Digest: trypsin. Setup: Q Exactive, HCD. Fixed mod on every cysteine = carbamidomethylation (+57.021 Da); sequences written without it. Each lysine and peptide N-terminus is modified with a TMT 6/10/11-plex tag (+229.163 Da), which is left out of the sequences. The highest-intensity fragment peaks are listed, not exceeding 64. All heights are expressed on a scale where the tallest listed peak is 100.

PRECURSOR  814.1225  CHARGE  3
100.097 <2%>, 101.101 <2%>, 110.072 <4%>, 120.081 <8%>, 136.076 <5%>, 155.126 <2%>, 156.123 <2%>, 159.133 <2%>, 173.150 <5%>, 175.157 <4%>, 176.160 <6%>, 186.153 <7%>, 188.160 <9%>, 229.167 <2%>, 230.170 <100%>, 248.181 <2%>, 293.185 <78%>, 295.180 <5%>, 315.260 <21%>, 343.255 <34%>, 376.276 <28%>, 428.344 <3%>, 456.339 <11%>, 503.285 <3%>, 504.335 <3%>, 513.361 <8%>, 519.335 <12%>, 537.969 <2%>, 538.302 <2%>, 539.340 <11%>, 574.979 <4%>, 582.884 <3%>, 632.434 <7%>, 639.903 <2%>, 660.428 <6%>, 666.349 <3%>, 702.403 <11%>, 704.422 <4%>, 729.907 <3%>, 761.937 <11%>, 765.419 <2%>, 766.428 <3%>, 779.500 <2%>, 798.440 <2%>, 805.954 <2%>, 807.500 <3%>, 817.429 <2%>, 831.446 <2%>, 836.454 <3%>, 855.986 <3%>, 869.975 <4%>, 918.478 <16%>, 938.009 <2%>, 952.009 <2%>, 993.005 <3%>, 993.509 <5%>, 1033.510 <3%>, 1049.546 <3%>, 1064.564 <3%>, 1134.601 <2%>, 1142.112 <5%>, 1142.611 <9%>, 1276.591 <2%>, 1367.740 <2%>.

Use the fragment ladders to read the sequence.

Charge 3+ and m/z 814.1225 put the neutral mass of the precursor at 2439.346 Da.

y series read C-terminus first; origin at water plus a proton (19.018):
y1 376.276: +357.258 = K(+229.16)
y2 539.340: +163.064 = Y
y3 702.403: +163.063 = Y
y4 831.446: +129.043 = E
y5 918.478: +87.032 = S
y6 1033.510: +115.032 = D
y8 1276.591: +243.081 = perhaps D + Q, or E + N, or G + W (order unknown)
The last y ion falls 1163.76 short of MH+, which corresponds to unidentified residues

b-ion series, N-terminus onward, starting at 1.007 (a proton):
b1 343.255: +342.248 = L/I with the terminal +229.16
b2 456.339: +113.084 = L/I
b3 513.361: +57.022 = G
b4 660.428: +147.067 = F
b5 807.500: +147.072 = F

Joining the ladders at b 807.500 and y 1276.591: 357.27 = K(+229.16)

So far the sequence reads LLGFFK(243.081 Da)DSEYYK, with masses in place of the unread parts. Any L could be I.

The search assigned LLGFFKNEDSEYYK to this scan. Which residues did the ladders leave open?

NE weighs 243.086, for the gap of 243.081.
Calculated mass 2439.329 Da; observed 2439.346 Da.

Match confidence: 0.99
Explained peaks: 120.081 immonium F | 136.076 immonium Y | 230.170 intact tag | 315.260 a_1 | 343.255 b_1 | 376.276 y_1 | 428.344 a_2 | 456.339 b_2 | 513.361 b_3 | 539.340 y_2 | 582.884 b_6²⁺ | 632.434 a_4 | 639.903 b_7²⁺ | 660.428 b_4 | 702.403 y_3 | 704.422 b_8²⁺ | 761.937 b_9²⁺ | 779.500 a_5 | 807.500 b_5 | 817.429 y_9²⁺ | 831.446 y_4 | 869.975 b_11²⁺ | 918.478 y_5 | 993.005 y_12²⁺ | 993.509 y_12²⁺ M+1 | 1033.510 y_6 | 1049.546 y_13²⁺ | 1276.591 y_8